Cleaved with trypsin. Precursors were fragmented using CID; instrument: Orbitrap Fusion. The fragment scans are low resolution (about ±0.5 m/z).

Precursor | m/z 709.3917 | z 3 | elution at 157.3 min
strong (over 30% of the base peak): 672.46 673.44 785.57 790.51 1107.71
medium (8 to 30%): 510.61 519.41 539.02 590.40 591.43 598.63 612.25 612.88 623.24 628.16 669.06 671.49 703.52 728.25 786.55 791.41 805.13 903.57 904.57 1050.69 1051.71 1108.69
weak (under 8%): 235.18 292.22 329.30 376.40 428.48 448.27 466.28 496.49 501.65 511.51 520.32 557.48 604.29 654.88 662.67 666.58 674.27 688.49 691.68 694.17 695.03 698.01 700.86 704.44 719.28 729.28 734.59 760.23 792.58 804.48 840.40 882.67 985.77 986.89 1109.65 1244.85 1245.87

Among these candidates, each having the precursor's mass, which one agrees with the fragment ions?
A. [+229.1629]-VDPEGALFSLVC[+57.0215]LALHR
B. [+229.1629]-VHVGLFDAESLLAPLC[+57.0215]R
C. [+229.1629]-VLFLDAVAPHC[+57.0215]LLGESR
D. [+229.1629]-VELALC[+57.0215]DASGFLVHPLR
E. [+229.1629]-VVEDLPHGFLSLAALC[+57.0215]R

E, peptide [+229.1629]-VVEDLPHGFLSLAALC[+57.0215]R. The number of matched b and y ions is 4 for A, 9 for B, 5 for C, 3 for D and 24 for E.

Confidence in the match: 99%
Fragment matches:
m/z 672.46: b4
m/z 785.57: b5 or y14 2+
m/z 790.51: y7
m/z 673.44: b4 13C
m/z 1107.71: y10
m/z 1108.69: y10 13C
m/z 903.57: y8
m/z 728.25: y13 2+
m/z 623.24: y11 2+
m/z 590.40: y5
m/z 791.41: y7 13C
m/z 669.06: b10 2+
m/z 539.02: b8 2+
m/z 703.52: y6
m/z 519.41: y4
m/z 510.61: b7 2+
m/z 904.57: y8 13C
m/z 612.25: b9 2+
m/z 671.49: y12 2+
m/z 1050.69: y9
m/z 591.43: y5 13C
m/z 1244.85: y11
m/z 448.27: y3
m/z 804.48: b13 2+
m/z 520.32: y4 13C
m/z 704.44: y6 13C
m/z 557.48: b3
m/z 1245.87: y11 13C
m/z 882.67: b6
m/z 329.30: b1
m/z 428.48: b2